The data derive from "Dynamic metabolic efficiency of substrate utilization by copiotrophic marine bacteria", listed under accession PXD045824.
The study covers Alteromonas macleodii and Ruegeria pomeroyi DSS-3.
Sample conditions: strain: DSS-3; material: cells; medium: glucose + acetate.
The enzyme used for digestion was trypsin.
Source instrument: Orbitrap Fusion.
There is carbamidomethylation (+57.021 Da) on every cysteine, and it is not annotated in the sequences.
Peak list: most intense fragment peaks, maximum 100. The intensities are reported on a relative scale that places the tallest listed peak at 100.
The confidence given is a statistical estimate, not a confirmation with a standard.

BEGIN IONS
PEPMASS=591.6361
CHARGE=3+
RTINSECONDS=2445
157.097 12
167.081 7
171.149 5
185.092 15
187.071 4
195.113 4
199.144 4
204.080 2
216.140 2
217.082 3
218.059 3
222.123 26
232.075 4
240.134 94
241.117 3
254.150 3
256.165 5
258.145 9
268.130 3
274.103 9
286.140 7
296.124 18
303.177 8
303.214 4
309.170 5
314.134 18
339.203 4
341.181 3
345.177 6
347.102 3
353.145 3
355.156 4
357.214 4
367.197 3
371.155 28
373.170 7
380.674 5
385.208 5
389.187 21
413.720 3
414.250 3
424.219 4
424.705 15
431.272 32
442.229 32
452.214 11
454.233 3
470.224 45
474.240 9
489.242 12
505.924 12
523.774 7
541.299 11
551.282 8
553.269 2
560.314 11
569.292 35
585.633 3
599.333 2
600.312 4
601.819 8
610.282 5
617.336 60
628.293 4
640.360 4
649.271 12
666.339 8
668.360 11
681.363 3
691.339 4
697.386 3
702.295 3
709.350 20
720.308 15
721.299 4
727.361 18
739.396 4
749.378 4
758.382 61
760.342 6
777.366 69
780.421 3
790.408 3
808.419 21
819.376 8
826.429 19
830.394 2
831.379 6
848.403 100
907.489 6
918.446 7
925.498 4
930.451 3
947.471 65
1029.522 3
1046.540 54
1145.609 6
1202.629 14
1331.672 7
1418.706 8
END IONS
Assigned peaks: internal GV 157.097, internal PS-18 167.081, internal VV-28 171.149, internal PS 185.092, internal EG 187.071, internal VV 199.144, internal AC-28 204.080, y_4^2 216.140, internal SE 217.082, internal CG 218.059, internal AC 232.075, b_2-18 240.134, b_2-17 241.117, internal GVV 256.165, b_2 258.145, internal SEG 274.103, b_5^2 286.140, internal PSE-18 296.124, y_2 303.214, y_6^2 309.170, internal PSE 314.134, internal CGE 347.102, internal PSEG 371.155, internal SEGV 373.170, y_7-17^2 380.674, internal EGVV 385.208, y_7^2 389.187, b_8^2 413.720, y_4-17 414.250, b_4-18 424.219, y_8^2 424.705, y_4 431.272, b_4 442.229, internal PSEGV 470.224, y_9^2 474.240, y_15^3 505.924, y_10^2 523.774, y_5 560.314, internal PSEGVV 569.292, prec-18^3 585.633, y_6-17 600.312, y_12^2 601.819, b_6-18 610.282, y_6 617.336, b_6 628.293, y_13^2 666.339, b_7-18 709.350, b_7 727.361, y_15-18^2 749.378, y_15^2 758.382, y_7-17 760.342, y_7 777.366, b_8-18 808.419, b_8 826.429, y_8-18 830.394, y_8-17 831.379, y_8 848.403, b_9-18 907.489, b_9 925.498, y_9-17 930.451, y_9 947.471, y_10-17 1029.522, y_10 1046.540, y_11 1145.609, y_12 1202.629, y_13 1331.672, y_14 1418.706
Peptide: EKPSEGVVVACGEGARK
Chance of being right: 0.99
Modifications: only the fixed ones
Elemental formula: C73H125N23O26S
Theoretical neutral mass: 1771.8887 Da
Error: -1.2 ppm
Matched intensity: 84%
Bonds covered: 13 of 16
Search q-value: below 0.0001
From protein: Co-chaperonin GroES (groES, Q5LV16)
Measured neutral mass: 1771.886 Da